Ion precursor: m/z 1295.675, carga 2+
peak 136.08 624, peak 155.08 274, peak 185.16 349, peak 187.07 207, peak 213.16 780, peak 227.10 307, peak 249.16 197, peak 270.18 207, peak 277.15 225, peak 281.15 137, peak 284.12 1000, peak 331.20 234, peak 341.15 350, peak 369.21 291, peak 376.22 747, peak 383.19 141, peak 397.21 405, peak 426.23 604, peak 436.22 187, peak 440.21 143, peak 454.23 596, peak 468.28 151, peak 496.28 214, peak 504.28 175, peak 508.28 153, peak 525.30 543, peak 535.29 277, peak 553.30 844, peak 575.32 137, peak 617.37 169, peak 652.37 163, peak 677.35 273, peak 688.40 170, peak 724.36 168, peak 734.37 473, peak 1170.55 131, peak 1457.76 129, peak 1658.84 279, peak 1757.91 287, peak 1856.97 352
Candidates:
  VLYLGAASGTTVSHVSDVVGPEGLVY, 90%
Cleavages seen: 9 of 25; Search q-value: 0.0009; From protein: rRNA 2'-O-methyltransferase fibrillarin (Fib, Q9W1V3); Residues: 188-213; Organism: Drosophila melanogaster; Neutral mass: 2589.335 Da; Termini: one end was not made by the enzyme
Explained peaks: 136.08 [Y immonium], 185.16 [a2], 213.16 [b2], 270.18 [GLV internal], 281.15 [y2], 284.12 [GPE internal], 341.15 [GPEG internal], 376.22 [b3], 383.19 [VGPE internal], 397.21 [PEGL internal], 496.28 [PEGLV internal], 617.37 [b6], 677.35 [y6], 688.40 [b7], 734.37 [y7], 1658.84 [b17], 1757.91 [b18], 1856.97 [b19]

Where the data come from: Origin (species): Drosophila melanogaster. The peptides result from digestion with trypsin. Fragmentation was carried out by HCD, with Q Exactive as the instrument.